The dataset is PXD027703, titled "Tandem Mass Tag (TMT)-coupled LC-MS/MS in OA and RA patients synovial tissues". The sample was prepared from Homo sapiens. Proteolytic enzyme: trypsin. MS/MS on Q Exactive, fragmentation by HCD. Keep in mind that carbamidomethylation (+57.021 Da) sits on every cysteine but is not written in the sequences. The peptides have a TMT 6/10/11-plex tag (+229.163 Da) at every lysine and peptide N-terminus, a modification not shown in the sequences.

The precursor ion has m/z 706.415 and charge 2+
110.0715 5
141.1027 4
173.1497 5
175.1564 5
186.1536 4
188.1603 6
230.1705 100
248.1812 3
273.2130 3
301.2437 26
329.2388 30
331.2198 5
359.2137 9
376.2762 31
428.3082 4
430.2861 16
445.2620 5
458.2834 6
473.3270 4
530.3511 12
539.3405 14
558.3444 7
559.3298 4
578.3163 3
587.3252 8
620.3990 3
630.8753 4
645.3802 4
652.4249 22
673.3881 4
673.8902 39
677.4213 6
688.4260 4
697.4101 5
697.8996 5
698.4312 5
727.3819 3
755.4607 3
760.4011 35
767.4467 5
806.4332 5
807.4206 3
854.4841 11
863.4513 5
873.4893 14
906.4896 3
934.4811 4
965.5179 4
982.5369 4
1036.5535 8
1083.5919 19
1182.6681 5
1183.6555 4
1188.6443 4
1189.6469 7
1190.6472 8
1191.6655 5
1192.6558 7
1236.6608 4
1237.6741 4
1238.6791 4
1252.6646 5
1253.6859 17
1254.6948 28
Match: VTQSDLYK, 0.99
Molecular formula: C58[13C]8H108N12[15N]2O19
Theoretical neutral mass: 1410.8124 Da
Share of listed intensity explained: 58%
Backbone bonds with an ion: 7 of 7
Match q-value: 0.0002
Precursor neutral mass: 1410.815 Da
Residues whose order the peaks leave open: none
Fragment assignments: [(376.28, "y1"), (539.34, "y2"), (652.42, "y3"), (767.45, "y4"), (854.48, "y5"), (982.54, "y6"), (1083.59, "y7"), (329.24, "b1"), (430.29, "b2"), (558.34, "b3"), (645.38, "b4"), (760.40, "b5"), (873.49, "b6"), (1036.55, "b7"), (965.52, "y6-NH3"), (301.24, "a1"), (530.35, "a3"), (697.41, "precursor-H2O++"), (697.90, "precursor-NH3++"), (230.17, "whole tag")]